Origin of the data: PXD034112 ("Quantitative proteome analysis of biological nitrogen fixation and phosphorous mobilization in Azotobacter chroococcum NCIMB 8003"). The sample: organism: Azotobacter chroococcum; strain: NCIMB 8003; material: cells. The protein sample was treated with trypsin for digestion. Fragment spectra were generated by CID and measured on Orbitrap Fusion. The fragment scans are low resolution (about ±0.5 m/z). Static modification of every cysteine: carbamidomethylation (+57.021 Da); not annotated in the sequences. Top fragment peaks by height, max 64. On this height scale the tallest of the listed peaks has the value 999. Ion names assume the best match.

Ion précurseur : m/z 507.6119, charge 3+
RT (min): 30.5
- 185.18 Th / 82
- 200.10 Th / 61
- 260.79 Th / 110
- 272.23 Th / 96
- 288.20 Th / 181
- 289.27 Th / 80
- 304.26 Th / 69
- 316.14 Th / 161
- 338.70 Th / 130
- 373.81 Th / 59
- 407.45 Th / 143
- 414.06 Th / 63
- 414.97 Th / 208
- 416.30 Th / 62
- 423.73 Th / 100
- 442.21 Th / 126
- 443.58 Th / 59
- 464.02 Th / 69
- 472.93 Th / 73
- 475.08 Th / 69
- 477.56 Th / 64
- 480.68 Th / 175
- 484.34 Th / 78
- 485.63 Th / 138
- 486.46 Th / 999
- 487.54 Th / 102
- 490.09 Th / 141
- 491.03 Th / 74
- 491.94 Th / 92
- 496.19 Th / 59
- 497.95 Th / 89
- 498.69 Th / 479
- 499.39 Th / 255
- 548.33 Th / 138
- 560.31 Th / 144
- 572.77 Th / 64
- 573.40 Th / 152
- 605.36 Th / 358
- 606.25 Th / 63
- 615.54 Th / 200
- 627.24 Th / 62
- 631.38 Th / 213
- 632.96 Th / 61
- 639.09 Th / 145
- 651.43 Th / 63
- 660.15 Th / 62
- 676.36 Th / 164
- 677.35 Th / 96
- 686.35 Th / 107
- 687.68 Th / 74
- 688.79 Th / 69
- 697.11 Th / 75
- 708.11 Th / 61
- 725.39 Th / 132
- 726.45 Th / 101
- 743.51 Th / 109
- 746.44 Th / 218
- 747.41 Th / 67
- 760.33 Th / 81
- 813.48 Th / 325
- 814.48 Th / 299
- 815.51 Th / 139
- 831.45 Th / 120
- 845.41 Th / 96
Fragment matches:
* 416.30 = y(3) +LRK
* 631.38 = y(5) +NT
* 746.44 = y(6) +D
* 373.81 = y(6) 2+
* 845.41 = y(7) +V
* 423.73 = y(7) 2+
* 304.26 = b(2) +RM(+15.99)
* 548.33 = b(4) +PF
* 676.36 = b(5) +Q
* 338.70 = b(5) 2+
* 499.39 = y(4)-H2O
* 677.35 = b(5) iso1
* 747.41 = y(6) iso1
Rank 1: RM(+15.99)PFQVDNTLRK - 99%
Mods: oxidation on M2; Elemental formula: C65H109N21O19S; Precursor error: +13.7 ppm; Intensity explained: 19%; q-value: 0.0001; Measured neutral mass: 1519.814 Da; Order not shown by the fragments: R1-M2, P3-F4, N8-T9, L10-K12